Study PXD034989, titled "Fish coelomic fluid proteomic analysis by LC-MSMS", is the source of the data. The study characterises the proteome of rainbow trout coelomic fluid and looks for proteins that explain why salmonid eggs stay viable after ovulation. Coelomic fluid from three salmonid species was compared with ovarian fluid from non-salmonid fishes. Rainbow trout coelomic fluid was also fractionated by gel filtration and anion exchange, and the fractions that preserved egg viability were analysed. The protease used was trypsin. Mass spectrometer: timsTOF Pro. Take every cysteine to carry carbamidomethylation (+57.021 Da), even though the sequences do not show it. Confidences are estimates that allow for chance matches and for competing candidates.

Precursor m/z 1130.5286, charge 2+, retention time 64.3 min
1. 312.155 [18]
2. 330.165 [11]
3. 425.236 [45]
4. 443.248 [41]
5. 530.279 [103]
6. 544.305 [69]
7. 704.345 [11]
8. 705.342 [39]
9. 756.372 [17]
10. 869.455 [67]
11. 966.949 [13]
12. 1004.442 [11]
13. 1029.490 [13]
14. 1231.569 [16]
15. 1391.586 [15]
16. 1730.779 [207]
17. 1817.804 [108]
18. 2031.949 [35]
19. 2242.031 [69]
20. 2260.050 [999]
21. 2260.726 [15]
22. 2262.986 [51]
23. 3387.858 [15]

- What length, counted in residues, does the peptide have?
  It contains 20 residues.

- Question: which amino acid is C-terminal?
  Lysine, symbol K.

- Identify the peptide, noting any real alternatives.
  1. DITLSPEICVQDGQCPATQK | very high, 99%

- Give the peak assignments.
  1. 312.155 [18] b3-H2O+
2. 330.165 [11] b3+
3. 425.236 [45] b4-H2O+
4. 443.248 [41] b4+
5. 530.279 [103] b5+
6. 544.305 [69] y5+
7. 704.345 [11] y6+
8. 705.342 [39] n/a
9. 756.372 [17] b7+
10. 869.455 [67] b8+
11. 966.949 [13] n/a
12. 1004.442 [11] y9+
13. 1029.490 [13] b9+
14. 1231.569 [16] y11+
15. 1391.586 [15] y12+
16. 1730.779 [207] y15+
17. 1817.804 [108] y16+
18. 2031.949 [35] y18+
19. 2242.031 [69] n/a
20. 2260.050 [999] precursor+
21. 2260.726 [15] n/a
22. 2262.986 [51] n/a
23. 3387.858 [15] n/a

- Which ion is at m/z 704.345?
  The signal at m/z 704.345 is annotated y6+: the last 6 residues (CPATQK), charge 1+.

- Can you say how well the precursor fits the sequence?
  Error in ppm: -3.8 (calculated m/z 1130.5328).

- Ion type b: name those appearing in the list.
  b3, b4, b5, b7, b8 and b9.

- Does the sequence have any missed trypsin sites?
  None were missed.